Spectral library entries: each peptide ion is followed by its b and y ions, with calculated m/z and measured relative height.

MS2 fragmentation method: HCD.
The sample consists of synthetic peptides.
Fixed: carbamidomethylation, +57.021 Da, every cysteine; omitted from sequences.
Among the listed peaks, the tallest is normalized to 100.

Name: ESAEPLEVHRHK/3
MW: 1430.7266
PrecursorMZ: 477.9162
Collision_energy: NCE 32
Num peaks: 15
147.1128 10 y1
284.1717 4 y2
338.7037 4 y5(2+)
403.2250 9 y6(2+)
440.2728 4 y3
459.7670 11 y7(2+)
508.2934 100 y8(2+)
572.8147 5 y9(2+)
577.3317 13 y4
608.3333 5 y10(2+)
651.8493 4 y11(2+)
676.4001 8 y5
805.4427 12 y6
918.5268 4 y7
1015.5796 4 y8

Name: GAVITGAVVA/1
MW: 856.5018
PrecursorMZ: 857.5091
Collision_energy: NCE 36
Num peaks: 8
129.0659 4 b2
189.1234 7 y2
228.1343 100 b3
341.2183 11 b4
442.2660 20 b5
499.2875 8 b6
570.3246 19 b7
669.3930 3 b8

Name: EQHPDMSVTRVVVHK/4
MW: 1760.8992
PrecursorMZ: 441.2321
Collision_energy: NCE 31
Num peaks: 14
147.1128 30 y1
284.1717 17 y2
383.2401 7 y3
395.1674 11 b3
419.7665 49 y7(2+)
456.5870 8 y12(3+)
469.3007 50 y8(2+)
502.2733 3 y13(3+)
512.8167 100 y9(2+)
539.2719 13 b14(3+)
578.3370 14 y10(2+)
635.8505 11 y11(2+)
684.3768 18 y12(2+)
838.5258 2 y7